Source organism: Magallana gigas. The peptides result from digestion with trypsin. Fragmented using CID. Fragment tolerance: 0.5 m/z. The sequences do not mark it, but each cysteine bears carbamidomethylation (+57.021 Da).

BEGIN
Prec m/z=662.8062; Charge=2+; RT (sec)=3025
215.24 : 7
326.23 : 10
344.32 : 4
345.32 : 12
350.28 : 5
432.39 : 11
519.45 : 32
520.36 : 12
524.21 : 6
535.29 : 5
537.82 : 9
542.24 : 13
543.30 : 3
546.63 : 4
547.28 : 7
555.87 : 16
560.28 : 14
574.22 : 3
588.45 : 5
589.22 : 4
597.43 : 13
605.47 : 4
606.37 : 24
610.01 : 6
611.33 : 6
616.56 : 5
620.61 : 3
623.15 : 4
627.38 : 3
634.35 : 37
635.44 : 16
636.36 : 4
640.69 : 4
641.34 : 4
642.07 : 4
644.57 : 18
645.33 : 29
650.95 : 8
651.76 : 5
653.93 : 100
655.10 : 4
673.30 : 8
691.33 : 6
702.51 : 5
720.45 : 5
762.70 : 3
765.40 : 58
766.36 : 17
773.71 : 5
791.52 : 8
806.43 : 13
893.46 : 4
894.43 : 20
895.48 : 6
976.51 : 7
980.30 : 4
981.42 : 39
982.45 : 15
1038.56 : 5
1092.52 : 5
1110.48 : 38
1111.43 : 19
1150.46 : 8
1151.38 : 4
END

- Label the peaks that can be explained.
  215.24 = b2+ | 326.23 = b3-H2O+ | 344.32 = b3+ | 345.32 = y3+ | 432.39 = y4+ | 519.45 = y5+ | 520.36 = y5+ iso1 | 542.24 = b5-H2O+ | 555.87 = y10++ | 560.28 = b5+ | 597.43 = y11-H2O++ | 606.37 = y11++ | 634.35 = y6+ | 635.44 = y6+ iso1 | 653.93 = precursor-H2O++ | 673.30 = b6-H2O+ | 691.33 = b6+ | 765.40 = y7+ | 766.36 = y7+ iso1 | 806.43 = b7+ | 893.46 = b8+ | 894.43 = y8+ | 895.48 = y8+ iso1 | 980.30 = b9+ | 981.42 = y9+ | 982.45 = y9+ iso1 | 1092.52 = y10-H2O+ | 1110.48 = y10+ | 1111.43 = y10+ iso1 | 1150.46 = b11+ | 1151.38 = b11+ iso1

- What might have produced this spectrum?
  LTESEMDSSGIR 99%